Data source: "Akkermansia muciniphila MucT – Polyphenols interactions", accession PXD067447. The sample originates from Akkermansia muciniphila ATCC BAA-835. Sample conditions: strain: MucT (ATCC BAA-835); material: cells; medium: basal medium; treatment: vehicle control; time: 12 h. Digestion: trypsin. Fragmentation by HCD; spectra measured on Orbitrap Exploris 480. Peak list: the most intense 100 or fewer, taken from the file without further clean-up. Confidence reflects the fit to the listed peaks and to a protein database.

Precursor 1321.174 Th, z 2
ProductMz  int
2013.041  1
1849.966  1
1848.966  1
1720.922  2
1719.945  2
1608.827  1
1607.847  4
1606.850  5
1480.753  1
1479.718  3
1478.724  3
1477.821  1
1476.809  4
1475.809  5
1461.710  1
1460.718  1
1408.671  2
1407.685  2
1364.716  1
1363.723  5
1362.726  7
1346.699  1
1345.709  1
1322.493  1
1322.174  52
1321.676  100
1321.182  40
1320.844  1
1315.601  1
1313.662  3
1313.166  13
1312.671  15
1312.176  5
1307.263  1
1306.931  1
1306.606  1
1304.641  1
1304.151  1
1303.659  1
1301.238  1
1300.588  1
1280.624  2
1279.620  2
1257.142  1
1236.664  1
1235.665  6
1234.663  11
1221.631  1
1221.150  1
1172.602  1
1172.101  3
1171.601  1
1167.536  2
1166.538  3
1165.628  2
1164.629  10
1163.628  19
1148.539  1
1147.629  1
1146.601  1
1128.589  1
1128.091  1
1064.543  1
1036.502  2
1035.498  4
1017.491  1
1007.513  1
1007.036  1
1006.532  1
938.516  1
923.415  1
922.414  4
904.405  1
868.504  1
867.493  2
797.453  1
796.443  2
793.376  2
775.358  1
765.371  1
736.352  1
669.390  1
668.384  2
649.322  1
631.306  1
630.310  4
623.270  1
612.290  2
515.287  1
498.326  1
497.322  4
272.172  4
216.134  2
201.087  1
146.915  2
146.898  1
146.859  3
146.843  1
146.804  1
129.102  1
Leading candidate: EAVSKDYEIMLQAPQAAQGNPKPR, probability 0.99
Chemical formula: C114H185N33O37S
Monoisotopic mass: 2640.3330 Da
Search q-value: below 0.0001
Protein's organism: Akkermansia muciniphila
Measured neutral mass: 2640.333 Da
Stretches of unproven order: E1-A2, P14-Q15, G19-N20, P21-K22, P23-R24
Fragment annotation: b2+ = 201.087, int SK = 216.134, y2+ = 272.172, y4+ = 497.322, y4+ isotope = 498.326, b5+ = 515.287, b6-H2O+ = 612.290, b6+ = 630.310, y6+ = 668.384, y6+ isotope = 669.390, b7-H2O+ = 775.358, b7+ = 793.376, y7+ = 796.443, y7+ isotope = 797.453, y8+ = 867.493, y8+ isotope = 868.504, b8-H2O+ = 904.405, b8+ = 922.414, b8+ isotope = 923.415, y9+ = 938.516, y18++ = 1006.532, y18++ isotope = 1007.036, b9-H2O+ = 1017.491, b9+ = 1035.498, b9+ isotope = 1036.502, y20++ = 1128.091, y20++ isotope = 1128.589, y11-NH3+ = 1146.601, b10-H2O+ = 1148.539, y11+ = 1163.628, y11+ isotope = 1164.629, y11+ 2nd isotope = 1165.628, b10+ = 1166.538, b10+ isotope = 1167.536, y21++ = 1171.601, y21++ isotope = 1172.101, y21++ 2nd isotope = 1172.602, y22++ = 1221.150, y12+ = 1234.663, y12+ isotope = 1235.665, y12+ 2nd isotope = 1236.664, b11+ = 1279.620, b11+ isotope = 1280.624, p-H2O++ = 1312.176, p-NH3++ = 1312.671, p-NH3++ isotope = 1313.166, p-NH3++ 2nd isotope = 1313.662, p++ = 1321.182, p++ isotope = 1321.676, p++ 2nd isotope = 1322.174, y13-NH3+ = 1345.709, y13+ = 1362.726, y13+ isotope = 1363.723, y13+ 2nd isotope = 1364.716, b12+ = 1407.685, b13-H2O+ = 1460.718, b13-H2O+ isotope = 1461.710, y14+ = 1475.809, y14+ isotope = 1476.809, y14+ 2nd isotope = 1477.821, b13+ = 1478.724, b13+ isotope = 1479.718, y15+ = 1606.850, y15+ isotope = 1607.847, y16+ = 1719.945, y17+ = 1848.966, y17+ isotope = 1849.966